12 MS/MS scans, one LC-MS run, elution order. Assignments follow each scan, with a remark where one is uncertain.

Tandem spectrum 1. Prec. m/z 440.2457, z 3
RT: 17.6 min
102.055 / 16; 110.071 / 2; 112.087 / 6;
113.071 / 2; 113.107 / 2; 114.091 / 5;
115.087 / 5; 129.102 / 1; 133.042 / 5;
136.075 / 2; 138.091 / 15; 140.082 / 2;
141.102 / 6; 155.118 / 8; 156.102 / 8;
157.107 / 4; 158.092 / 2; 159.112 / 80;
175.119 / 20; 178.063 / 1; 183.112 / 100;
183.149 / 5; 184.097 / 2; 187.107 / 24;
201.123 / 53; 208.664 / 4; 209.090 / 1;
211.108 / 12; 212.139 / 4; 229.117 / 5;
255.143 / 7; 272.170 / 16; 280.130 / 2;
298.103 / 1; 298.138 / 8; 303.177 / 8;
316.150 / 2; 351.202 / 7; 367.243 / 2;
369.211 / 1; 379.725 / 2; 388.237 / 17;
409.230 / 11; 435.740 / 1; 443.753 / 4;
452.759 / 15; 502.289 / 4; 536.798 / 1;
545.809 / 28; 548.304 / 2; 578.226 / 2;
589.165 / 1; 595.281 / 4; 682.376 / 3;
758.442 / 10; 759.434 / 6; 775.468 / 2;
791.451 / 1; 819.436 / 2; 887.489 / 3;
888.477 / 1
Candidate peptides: {"EVSVEPIRHPR": "99%"}
Explained intensity: 62%
Order taken from the database: E1-V2, P6-R8
Ions assigned: 102.055 is a1, 110.071 is immonium H, 112.087 is immonium R-NH3, 157.107 is y1-H2O, 158.092 is y1-NH3, 159.112 is internal VS-CO, 175.119 is y1, 187.107 is internal VS, 201.123 is a2, 211.108 is b2-H2O, 229.117 is b2, 255.143 is y2-NH3, 272.170 is y2, 298.138 is b3-H2O, 316.150 is b3, 367.243 is internal PIR, 379.725 is y6-NH3++, 388.237 is y6++, 409.230 is y3, 443.753 is y7-H2O++, 452.759 is y7++, 502.289 is y8++, 536.798 is y9-H2O++, 545.809 is y9++, 548.304 is y4-NH3, 758.442 is y6-NH3, 775.468 is y6, 887.489 is y7-NH3

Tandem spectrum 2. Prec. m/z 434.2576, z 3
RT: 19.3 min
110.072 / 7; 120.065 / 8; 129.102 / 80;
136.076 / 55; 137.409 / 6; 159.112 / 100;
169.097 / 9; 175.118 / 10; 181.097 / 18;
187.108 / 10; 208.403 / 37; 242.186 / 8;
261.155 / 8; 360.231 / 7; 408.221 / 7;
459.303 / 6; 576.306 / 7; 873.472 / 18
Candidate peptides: {"SVLKEGDIVK(cam)R": "85%", "something else": "15%"}
Explained intensity: 42%
Order taken from the database: S1-V2, L3-K4, E5-I8
Ions assigned: 159.112 is a2, 169.097 is b2-H2O, 175.118 is y1, 187.108 is b2, 242.186 is internal LK, 360.231 is y2, 459.303 is y3, 873.472 is y7

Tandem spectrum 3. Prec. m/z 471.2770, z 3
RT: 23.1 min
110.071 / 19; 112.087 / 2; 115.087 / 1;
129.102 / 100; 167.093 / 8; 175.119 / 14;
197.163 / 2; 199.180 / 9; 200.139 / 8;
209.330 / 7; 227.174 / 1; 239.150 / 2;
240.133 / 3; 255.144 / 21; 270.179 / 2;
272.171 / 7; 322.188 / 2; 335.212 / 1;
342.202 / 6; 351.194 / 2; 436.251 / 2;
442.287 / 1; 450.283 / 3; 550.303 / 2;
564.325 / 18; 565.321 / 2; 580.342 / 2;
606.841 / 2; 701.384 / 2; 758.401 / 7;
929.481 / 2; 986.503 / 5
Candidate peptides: {"AKLLD(cam)LHNKFR": "25%", "AKLLDLH(cam)NKFR": "25%", "AKILDIH(cam)NKFR": "25%", "something else": "25%"}
Ions assigned (best match): 110.071 is immonium H, 112.087 is immonium R-NH3, 175.119 is y1, 200.139 is b2, 322.188 is y2, 351.194 is y5++, 450.283 is y3, 550.303 is y8++, 564.325 is y4, 580.342 is b5-H2O, 606.841 is y9++, 701.384 is y5

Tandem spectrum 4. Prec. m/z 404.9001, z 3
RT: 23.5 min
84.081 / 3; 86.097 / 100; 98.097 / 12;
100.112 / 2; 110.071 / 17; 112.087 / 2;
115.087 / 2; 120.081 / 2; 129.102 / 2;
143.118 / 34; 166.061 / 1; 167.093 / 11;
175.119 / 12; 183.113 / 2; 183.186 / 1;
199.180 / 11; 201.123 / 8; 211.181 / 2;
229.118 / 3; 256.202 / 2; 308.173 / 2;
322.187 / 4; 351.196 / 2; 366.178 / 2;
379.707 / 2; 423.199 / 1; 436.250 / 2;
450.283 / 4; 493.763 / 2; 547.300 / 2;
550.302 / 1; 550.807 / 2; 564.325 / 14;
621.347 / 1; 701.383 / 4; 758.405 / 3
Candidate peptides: {"LLDLH(cam)NKFR": "70%", "something else": "30%"}
Ions assigned: 84.081 is immonium K-NH3, 86.097 is immonium L/I, 110.071 is immonium H, 112.087 is immonium R-NH3, 120.081 is immonium F, 175.119 is y1, 199.180 is a2, 201.123 is internal LD-CO, 229.118 is internal LD, 308.173 is internal LH(cam), 322.187 is y2, 379.707 is y5++, 423.199 is internal DLH(cam), 436.250 is y6++, 450.283 is y3, 493.763 is y7++, 547.300 is y4-NH3, 550.302 is y8++, 564.325 is y4, 758.405 is y5

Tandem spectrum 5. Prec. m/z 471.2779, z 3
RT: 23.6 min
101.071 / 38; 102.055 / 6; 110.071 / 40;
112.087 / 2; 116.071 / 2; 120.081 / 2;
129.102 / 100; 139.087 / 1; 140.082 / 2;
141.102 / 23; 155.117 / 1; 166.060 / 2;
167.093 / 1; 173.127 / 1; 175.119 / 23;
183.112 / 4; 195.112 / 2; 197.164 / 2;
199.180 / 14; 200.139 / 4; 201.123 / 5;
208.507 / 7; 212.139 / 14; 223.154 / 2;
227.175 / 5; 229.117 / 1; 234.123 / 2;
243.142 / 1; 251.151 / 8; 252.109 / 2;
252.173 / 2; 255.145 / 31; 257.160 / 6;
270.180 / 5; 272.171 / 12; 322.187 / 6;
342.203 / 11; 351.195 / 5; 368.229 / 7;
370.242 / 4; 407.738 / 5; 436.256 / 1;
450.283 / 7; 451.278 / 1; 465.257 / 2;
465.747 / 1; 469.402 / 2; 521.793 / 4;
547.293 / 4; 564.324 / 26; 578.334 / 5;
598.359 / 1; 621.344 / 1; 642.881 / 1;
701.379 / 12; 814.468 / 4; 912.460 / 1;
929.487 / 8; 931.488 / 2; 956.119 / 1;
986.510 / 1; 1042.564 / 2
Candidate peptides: {"(cam)-AKLLDLHNKFR": "30%", "(cam)-AKILDIHNKFR": "30%", "AK(cam)LLDLHNKFR": "10%", "something else": "30%"}
Ions assigned (best match): 101.071 is a1, 110.071 is immonium H, 112.087 is immonium R-NH3, 120.081 is b2-H2O++, 175.119 is y1, 199.180 is internal LL-CO, 201.123 is internal LD-CO, 223.154 is internal LH-CO, 227.175 is internal LL, 229.117 is internal LD, 251.151 is internal LH, 252.109 is internal HN, 257.160 is b2, 322.187 is y2, 342.203 is internal LLD, 351.195 is y5++, 370.242 is b3, 407.738 is y6++, 450.283 is y3, 521.793 is y8++, 547.293 is y4-NH3, 564.324 is y4, 578.334 is y9++, 598.359 is b5, 701.379 is y5, 814.468 is y6, 912.460 is y7-NH3, 929.487 is y7

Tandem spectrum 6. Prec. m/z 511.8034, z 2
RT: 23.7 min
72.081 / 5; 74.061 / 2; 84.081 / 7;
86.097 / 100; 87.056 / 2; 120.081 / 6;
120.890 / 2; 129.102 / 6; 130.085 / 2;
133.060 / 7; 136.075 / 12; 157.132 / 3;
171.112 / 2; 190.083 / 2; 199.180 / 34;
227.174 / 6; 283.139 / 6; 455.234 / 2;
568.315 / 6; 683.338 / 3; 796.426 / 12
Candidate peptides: {"LILDLH(cam)NK": "75%", "something else": "25%"}
Ions assigned: 84.081 is immonium K-NH3, 86.097 is immonium L/I, 87.056 is immonium N, 129.102 is y1-H2O, 130.085 is y1-NH3, 199.180 is a2, 227.174 is b2, 455.234 is y3, 568.315 is y4, 683.338 is y5, 796.426 is y6

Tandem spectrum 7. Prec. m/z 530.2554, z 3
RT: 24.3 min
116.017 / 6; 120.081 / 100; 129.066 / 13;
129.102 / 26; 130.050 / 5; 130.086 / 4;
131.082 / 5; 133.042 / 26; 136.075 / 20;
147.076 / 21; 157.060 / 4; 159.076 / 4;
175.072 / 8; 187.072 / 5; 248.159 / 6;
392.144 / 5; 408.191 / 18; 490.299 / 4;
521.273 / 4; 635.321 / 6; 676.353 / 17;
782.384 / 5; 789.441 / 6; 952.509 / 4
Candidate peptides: {"SSADEFYLGETGK(cam)K": "35%", "something else": "65%"}
Ions assigned: 120.081 is immonium F, 129.102 is y1-H2O, 130.086 is y1-NH3, 131.082 is internal SA-CO, 136.075 is immonium Y, 147.076 is a2, 157.060 is b2-H2O, 159.076 is internal SA, 175.072 is b2, 187.072 is internal AD, 392.144 is internal DEF, 490.299 is y4, 676.353 is y6, 789.441 is y7, 952.509 is y8

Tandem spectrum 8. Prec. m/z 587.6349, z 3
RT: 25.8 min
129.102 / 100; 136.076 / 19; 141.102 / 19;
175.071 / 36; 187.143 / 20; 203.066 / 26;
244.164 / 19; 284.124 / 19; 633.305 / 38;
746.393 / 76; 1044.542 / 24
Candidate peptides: {"DSVADTKNAILTYH(cam)R": "35%", "something else": "65%"}
Ions assigned: 136.076 is immonium Y, 175.071 is a2, 203.066 is b2, 284.124 is b3-H2O, 633.305 is y4, 746.393 is y5, 1044.542 is y8

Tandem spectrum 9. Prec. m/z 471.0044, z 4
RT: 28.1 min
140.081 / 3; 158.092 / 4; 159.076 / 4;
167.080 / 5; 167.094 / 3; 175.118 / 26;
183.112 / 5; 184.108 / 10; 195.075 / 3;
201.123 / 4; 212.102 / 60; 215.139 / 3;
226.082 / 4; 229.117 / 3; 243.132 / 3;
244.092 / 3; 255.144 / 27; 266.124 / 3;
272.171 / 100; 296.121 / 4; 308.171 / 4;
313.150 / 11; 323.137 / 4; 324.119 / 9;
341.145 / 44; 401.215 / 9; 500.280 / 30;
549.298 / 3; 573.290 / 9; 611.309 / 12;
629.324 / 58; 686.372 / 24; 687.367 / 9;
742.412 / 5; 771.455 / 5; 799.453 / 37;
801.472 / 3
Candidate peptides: {"(cam)-LHHQLIPNEIEVEPR": "50%", "LH(cam)HQLIPNEIEVEPR": "25%", "something else": "25%"}
Positional isomers that this scan does not fully resolve.
Ions assigned (best match): 158.092 is y1-NH3, 175.118 is y1, 184.108 is internal PN-CO, 201.123 is internal EV-CO, 212.102 is internal PN, 215.139 is internal EI-CO, 226.082 is internal NE-H2O, 229.117 is internal EV, 243.132 is internal EI, 244.092 is internal NE, 255.144 is y2-NH3, 266.124 is internal HQ, 272.171 is y2, 308.171 is b2, 323.137 is internal PNE-H2O, 341.145 is internal PNE, 401.215 is y3, 500.280 is y4, 573.290 is b4, 611.309 is y5-H2O, 629.324 is y5, 686.372 is b5, 742.412 is y6, 799.453 is b6

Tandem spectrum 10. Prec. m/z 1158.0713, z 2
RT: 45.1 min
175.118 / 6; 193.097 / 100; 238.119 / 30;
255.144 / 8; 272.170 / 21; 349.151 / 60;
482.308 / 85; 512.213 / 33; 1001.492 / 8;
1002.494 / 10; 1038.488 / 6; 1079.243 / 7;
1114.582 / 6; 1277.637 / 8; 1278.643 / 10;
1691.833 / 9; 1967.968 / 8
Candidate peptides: {"(cam)-YQYLGENIYIGSYPDPIPR": "40%", "something else": "60%"}
Ions assigned: 175.118 is y1, 193.097 is a1, 255.144 is y2-NH3, 272.170 is y2, 349.151 is b2, 482.308 is y4, 512.213 is b3, 1001.492 is y9, 1002.494 is y9 M+1, 1038.488 is b8, 1114.582 is y10, 1277.637 is y11, 1278.643 is y11 M+1

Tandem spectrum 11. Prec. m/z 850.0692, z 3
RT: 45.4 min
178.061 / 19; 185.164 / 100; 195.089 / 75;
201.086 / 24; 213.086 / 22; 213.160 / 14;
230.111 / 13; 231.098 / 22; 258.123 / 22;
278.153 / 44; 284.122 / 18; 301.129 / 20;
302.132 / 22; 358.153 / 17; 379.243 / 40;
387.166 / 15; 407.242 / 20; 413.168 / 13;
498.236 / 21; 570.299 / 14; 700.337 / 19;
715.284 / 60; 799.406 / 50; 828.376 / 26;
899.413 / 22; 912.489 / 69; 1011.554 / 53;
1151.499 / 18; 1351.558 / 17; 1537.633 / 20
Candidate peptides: {"VIGHYTQLVWAETEAIGC(cam)GYMK with a sodium ion in place of a proton (+21.982 Da) (unlocalised)": "90%"}
Ions assigned: 185.164 is a2, 195.089 is internal GH, 201.086 is internal AE, 213.086 is internal ET-H2O, 213.160 is b2, 230.111 is internal TQ, 231.098 is internal ET, 258.123 is internal WA, 278.153 is y2, 284.122 is internal AET-H2O, 301.129 is internal HY, 302.132 is internal AET, 358.153 is y6++, 379.243 is a4, 387.166 is internal WAE, 407.242 is b4, 498.236 is y4, 570.299 is b5, 715.284 is y6, 799.406 is b7, 828.376 is y7, 899.413 is y8, 912.489 is b8, 1011.554 is b9, 1151.499 is y10, 1351.558 is y12, 1537.633 is y13

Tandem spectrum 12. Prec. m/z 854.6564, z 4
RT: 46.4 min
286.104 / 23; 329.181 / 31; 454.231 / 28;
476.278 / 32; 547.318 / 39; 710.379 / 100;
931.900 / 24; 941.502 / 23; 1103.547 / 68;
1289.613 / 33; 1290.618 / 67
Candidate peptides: {"NTLTSC(cam)PDIQSESITGVEGHWYMVYASTLR": "60%", "something else": "40%"}
Ions assigned: 329.181 is b3, 476.278 is y4, 547.318 is y5, 710.379 is y6, 1103.547 is y9, 1289.613 is y10

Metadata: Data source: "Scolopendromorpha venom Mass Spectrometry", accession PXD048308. About 5 ug whole venom digested with an all-in-one trypsin kit, spiked with digested E. coli standard proteins; nanoLC C18 60 min gradient, Q Exactive HF data-dependent top-20 HCD, positive mode. The sample: organism: Hemiscolopendra marginata; material: whole venom; extract: tryptic digest with spiked E. coli protein standards. Proteins were proteolysed with trypsin. Instrument of acquisition: Q Exactive HF.